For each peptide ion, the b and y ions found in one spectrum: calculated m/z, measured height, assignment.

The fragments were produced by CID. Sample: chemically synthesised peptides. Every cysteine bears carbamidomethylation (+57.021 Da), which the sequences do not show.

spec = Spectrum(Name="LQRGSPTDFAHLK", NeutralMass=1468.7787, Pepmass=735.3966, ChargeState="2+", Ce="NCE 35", peaks=[(260.197,4.8,"y2"),(397.256,10.8,"y3"),(398.251,4.8,"b3"),(455.272,2.4,"b4"),(468.293,6.0,"y4"),(501.754,3.6,"b9++"),(508.264,1.2,"y9++"),(537.272,9.6,"b10++"),(542.305,8.4,"b5"),(605.802,100.0,"b11++"),(615.361,72.3,"y5"),(639.357,3.6,"b6"),(662.344,73.5,"b12++"),(678.855,4.8,"y12++"),(831.436,2.4,"y7"),(855.432,83.2,"b8"),(928.489,6.0,"y8"),(1002.500,12.0,"b9"),(1015.521,1.2,"y9"),(1072.542,6.0,"y10"),(1073.537,61.4,"b10"),(1210.596,13.3,"b11"),(1228.643,1.2,"y11"),(1323.680,2.4,"b12")])

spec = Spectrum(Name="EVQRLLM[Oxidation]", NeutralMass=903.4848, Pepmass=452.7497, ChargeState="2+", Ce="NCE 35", peaks=[(166.053,100.0,"y1"),(229.118,6.5,"b2"),(279.137,77.4,"y2"),(338.694,11.3,"y5++"),(357.177,4.8,"b3"),(370.227,4.8,"b6++"),(388.228,3.2,"y6++"),(392.221,8.1,"y3"),(513.278,3.2,"b4"),(548.323,19.4,"y4"),(626.362,17.7,"b5"),(676.381,25.8,"y5"),(739.446,38.7,"b6")])

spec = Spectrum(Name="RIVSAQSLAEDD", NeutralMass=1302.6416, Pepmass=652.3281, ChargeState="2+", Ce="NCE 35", peaks=[(249.072,20.0,"y2"),(270.192,3.0,"b2"),(369.261,22.0,"b3"),(371.714,2.0,"b7++"),(378.114,15.0,"y3"),(428.256,8.0,"b8++"),(449.151,40.0,"y4"),(456.293,7.0,"b4"),(463.775,40.0,"b9++"),(527.330,26.0,"b5"),(528.296,29.0,"b10++"),(562.235,16.0,"y5"),(585.809,62.0,"b11++"),(655.389,4.0,"b6"),(742.421,20.0,"b7"),(777.326,13.0,"y7"),(848.363,4.0,"y8"),(855.505,100.0,"b8"),(926.542,70.0,"b9"),(935.395,19.0,"y9"),(1034.464,3.0,"y10"),(1055.584,44.0,"b10")])

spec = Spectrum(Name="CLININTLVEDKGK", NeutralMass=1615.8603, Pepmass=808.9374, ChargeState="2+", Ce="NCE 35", peaks=[(274.122,20.0,"b2"),(332.229,18.0,"y3"),(387.206,32.0,"b3"),(447.256,20.0,"y4"),(501.249,18.0,"b4"),(502.275,8.0,"y9++"),(558.817,12.0,"y10++"),(576.299,32.0,"y5"),(614.333,24.0,"b5"),(615.838,12.0,"y11++"),(672.380,50.0,"y12++"),(675.367,30.0,"y6"),(707.374,4.0,"b12++"),(728.376,8.0,"b6"),(735.885,12.0,"b13++"),(788.451,20.0,"y7"),(829.424,6.0,"b7"),(889.499,24.0,"y8"),(942.508,8.0,"b8"),(1003.542,100.0,"y9"),(1041.576,10.0,"b9"),(1116.626,28.0,"y10"),(1170.619,6.0,"b10"),(1230.669,72.0,"y11"),(1285.646,12.0,"b11"),(1343.753,30.0,"y12"),(1413.741,6.0,"b12")])

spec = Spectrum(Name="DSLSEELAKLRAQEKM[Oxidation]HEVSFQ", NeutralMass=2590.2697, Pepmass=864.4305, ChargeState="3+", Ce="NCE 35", peaks=[(294.145,8.6,"y2"),(381.177,5.7,"y3"),(480.245,5.7,"y4"),(621.838,5.7,"b11++"),(657.357,5.7,"b12++"),(661.268,2.9,"b6"),(721.386,5.7,"b13++"),(746.347,20.0,"y6"),(753.362,20.0,"y12++"),(774.352,14.3,"b7"),(785.907,11.4,"b14++"),(809.904,85.7,"y13++"),(845.389,20.0,"b8"),(849.955,65.7,"b15++"),(873.951,8.6,"y14++"),(893.382,8.6,"y7"),(909.470,31.4,"y15++"),(923.472,2.9,"b16++"),(966.012,28.6,"y16++"),(992.002,25.7,"b17++"),(1021.477,20.0,"y8"),(1030.533,51.4,"y17++"),(1056.523,40.0,"b18++"),(1086.568,17.1,"b10"),(1095.055,45.7,"y18++"),(1106.057,100.0,"b19++"),(1138.571,100.0,"y19++"),(1149.573,40.0,"b20++"),(1150.520,5.7,"y9"),(1195.113,8.6,"y20++"),(1223.108,48.5,"b21++")])

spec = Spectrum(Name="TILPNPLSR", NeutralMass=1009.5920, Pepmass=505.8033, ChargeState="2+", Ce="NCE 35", peaks=[(215.139,39.0,"b2"),(328.223,31.0,"b3"),(342.195,11.0,"y6++"),(398.737,83.0,"y7++"),(472.288,4.0,"y4"),(586.331,2.0,"y5"),(683.383,100.0,"y6"),(796.468,65.0,"y7")])